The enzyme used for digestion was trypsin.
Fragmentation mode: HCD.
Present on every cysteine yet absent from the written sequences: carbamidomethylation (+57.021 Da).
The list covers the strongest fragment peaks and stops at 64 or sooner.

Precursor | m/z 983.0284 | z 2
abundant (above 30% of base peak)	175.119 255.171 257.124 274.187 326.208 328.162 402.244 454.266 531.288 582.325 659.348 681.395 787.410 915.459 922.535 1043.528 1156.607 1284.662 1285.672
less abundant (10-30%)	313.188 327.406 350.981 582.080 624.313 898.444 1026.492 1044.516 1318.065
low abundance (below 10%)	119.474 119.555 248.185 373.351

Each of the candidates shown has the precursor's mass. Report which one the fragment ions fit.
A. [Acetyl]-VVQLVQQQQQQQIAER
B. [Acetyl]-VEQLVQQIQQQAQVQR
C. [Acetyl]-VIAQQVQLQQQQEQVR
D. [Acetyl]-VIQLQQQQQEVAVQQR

Answer: C
Matched ions (b and y): 1 for A, 2 for B, 16 for C and 2 for D.

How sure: confident, 99%
Matched peaks:
175.119	y(1)
255.171	b(2)
257.124	internal QQ
274.187	y(2)
313.188	internal IAQ
326.208	b(3)
328.162	internal AQQ
402.244	y(3)
454.266	b(4)
531.288	y(4)
582.325	b(5)
659.348	y(5)
681.395	b(6)
787.410	y(6)
898.444	y(7)-NH3
915.459	y(7)
922.535	b(8)
1026.492	y(8)-NH3
1043.528	y(8)
1156.607	y(9)
1284.662	y(10)
1285.672	y(10) 13C